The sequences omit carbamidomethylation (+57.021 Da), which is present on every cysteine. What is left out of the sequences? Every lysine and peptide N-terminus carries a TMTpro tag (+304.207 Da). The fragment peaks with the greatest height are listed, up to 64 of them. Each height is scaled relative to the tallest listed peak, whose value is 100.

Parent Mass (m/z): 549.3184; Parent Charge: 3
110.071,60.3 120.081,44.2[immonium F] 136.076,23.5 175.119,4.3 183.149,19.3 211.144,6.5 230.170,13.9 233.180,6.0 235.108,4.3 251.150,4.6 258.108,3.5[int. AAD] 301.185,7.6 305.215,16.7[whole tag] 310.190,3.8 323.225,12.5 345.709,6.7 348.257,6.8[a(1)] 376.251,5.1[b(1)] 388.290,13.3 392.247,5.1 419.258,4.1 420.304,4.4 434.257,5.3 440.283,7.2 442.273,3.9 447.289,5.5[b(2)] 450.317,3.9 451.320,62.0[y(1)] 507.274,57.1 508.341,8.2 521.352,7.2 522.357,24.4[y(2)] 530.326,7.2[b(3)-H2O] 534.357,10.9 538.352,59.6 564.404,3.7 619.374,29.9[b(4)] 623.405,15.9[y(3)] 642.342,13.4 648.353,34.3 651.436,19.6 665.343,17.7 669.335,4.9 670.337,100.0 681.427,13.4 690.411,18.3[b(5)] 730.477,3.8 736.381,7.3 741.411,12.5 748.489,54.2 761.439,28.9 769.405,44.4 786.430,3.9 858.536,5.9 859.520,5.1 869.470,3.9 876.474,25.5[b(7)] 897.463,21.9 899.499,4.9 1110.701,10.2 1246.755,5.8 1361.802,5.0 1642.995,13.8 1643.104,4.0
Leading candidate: AATAAADFTAK
Confidence: very strong
Precursor error: +0.1 ppm
Matched intensity: 25%
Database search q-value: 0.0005

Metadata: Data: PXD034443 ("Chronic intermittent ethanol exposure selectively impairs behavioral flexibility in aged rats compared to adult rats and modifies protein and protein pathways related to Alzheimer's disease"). Taxon: Rattus norvegicus. Sample conditions: material: hippocampus; time: young adult (8 weeks old at start); tmt mix: ethanol gavage and water gavage rats; fraction: 4. The digesting enzyme was trypsin. Instrument: Q Exactive HF.